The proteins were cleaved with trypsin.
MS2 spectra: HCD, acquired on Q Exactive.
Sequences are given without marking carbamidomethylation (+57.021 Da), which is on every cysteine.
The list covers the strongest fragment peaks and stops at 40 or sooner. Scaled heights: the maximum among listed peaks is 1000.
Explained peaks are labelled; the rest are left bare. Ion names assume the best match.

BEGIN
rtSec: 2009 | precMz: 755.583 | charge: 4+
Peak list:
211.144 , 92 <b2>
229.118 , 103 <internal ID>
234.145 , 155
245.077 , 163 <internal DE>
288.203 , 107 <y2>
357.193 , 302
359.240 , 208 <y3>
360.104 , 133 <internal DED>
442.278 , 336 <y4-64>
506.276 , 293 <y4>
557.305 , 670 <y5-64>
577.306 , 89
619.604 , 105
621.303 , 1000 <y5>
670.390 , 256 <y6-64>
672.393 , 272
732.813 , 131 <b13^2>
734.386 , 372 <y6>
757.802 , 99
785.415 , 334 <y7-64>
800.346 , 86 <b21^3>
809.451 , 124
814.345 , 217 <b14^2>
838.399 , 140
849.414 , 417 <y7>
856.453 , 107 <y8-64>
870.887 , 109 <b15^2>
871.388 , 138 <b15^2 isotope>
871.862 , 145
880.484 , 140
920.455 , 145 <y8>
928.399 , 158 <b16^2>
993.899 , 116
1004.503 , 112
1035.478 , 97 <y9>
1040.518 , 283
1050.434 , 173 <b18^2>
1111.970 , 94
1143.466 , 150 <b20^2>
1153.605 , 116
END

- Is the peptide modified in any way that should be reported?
  Yes. Modification(s): oxidation on M4 and oxidation on M23.

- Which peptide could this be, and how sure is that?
  IPVM[+15.9949]GHADGICHCYIDEDADIDM[+15.9949]AIR, 99%

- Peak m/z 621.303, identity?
  The peak at m/z 621.303 is assigned to y5, which represents the last 5 residues (DMAIR), charge 1+.

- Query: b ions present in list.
  b2, b13, b14, b15, b16, b18, b20 and b21.